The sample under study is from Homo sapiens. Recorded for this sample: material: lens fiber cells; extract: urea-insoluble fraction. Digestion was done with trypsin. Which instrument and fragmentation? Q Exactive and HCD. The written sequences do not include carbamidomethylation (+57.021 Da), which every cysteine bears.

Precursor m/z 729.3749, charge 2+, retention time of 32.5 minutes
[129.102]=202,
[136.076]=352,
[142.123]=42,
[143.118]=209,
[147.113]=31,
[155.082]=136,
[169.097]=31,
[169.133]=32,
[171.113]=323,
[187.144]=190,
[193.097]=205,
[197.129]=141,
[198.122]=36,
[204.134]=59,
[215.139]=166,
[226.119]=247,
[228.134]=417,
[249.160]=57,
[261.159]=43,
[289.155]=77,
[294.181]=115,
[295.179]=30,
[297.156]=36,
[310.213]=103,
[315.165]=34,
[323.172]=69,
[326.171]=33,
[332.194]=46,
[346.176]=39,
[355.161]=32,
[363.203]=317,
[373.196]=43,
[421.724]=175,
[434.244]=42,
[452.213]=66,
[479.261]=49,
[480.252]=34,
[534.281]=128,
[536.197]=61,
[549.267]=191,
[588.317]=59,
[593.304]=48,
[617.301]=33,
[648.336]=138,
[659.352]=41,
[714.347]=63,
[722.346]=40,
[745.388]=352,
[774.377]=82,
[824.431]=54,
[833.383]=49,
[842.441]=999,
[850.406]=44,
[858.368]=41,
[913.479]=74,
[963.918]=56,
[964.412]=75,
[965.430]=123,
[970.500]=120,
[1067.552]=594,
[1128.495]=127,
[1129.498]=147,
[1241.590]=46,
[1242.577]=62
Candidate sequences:
1. AVGYPGAPPPAADFK (high)
Modifications: none; Formula: C69H100N16O19; Calculated mass: 1456.7351 Da; Precursor error: +0.1 ppm; Matched intensity: 67%; Backbone bonds with an ion: 10 of 14; Species: Homo sapiens; Measured neutral mass: 1456.735 Da
Assignments: y_8+ = 842.441 | y_11+ = 1067.552 | b_3+ = 228.134 | Y immonium = 136.076 | y_7+ = 745.388 | b_2+ = 171.113 | int(APPP) = 363.203 | int(PGA) = 226.119 | a_2+ = 143.118 | y_1-H2O+ = 129.102 | int(PPPAAD) = 549.267 | y_8++ = 421.724 | y_6+ = 648.336 | int(PG) = 155.082 | y_11++ = 534.281 | y_10+ = 970.500 | y_2+ = 294.181 | y_9+ = 913.479 | int(PGAP) = 323.172 | int(PPAAD) = 452.213 | y_8-H2O+ = 824.431 | y_7++ = 373.196 | int(PAAD) = 355.161 | int(AP) = 169.097 | y_1+ = 147.113